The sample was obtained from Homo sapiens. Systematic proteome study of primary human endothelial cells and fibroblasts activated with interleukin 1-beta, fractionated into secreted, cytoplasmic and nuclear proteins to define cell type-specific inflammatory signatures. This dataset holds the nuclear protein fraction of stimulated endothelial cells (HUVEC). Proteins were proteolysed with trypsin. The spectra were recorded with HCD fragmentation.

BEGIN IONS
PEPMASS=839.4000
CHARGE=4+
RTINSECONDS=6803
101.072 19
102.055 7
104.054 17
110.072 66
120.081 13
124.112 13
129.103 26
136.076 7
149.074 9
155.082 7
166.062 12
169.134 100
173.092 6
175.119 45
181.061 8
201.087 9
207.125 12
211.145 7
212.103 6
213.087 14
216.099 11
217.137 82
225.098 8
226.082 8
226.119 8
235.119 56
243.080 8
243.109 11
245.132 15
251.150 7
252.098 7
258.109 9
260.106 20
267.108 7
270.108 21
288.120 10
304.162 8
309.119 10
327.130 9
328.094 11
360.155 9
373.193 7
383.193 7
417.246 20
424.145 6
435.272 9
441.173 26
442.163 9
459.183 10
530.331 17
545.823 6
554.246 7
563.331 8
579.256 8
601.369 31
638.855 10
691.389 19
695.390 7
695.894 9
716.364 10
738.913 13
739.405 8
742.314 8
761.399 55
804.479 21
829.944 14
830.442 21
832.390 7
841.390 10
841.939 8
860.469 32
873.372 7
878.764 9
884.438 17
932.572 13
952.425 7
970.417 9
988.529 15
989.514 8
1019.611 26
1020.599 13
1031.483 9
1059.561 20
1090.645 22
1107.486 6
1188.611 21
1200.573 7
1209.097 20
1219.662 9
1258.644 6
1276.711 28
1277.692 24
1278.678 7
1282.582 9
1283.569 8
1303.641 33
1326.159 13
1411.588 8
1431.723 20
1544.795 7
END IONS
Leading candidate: IMQN[+0.9840]TDPHSQEYVEHLKDEAQVC[+57.0215]AIIER, probability 80%; IMQNTDPHSQEYVEHLKDEAQVC[+57.0215]AIIER as its M+1 isotope, probability 10%; IMQ[+0.9840]NTDPHSQEYVEHLKDEAQVC[+57.0215]AIIER, probability 5%
Observed mass: 3353.571 Da
Marked peaks (top candidate): y(1) (175.119), y(2) (304.162), y(3) (417.246), y(4) (530.331), y(5) (601.369), y(6) (761.399), y(7) (860.469), y(8) (988.529), y(9) (1059.561), y(10) (1188.611), y(11) (1303.641), y(12) (1431.723), y(12)(2+) (716.364), y(13) (1544.795), y(20)(2+) (1209.097), y(22)(2+) (1326.159), y(22)(3+) (884.438), b(2) (245.132), b(3) (373.193), b(21)(3+) (832.390), y(20)-NH3(2+) (1200.573), a(2) (217.137), internal PHSQE (579.256), internal PHSQEY (742.314), immonium Q (101.072), immonium E (102.055), immonium M (104.054), immonium H (110.072), immonium Y (136.076)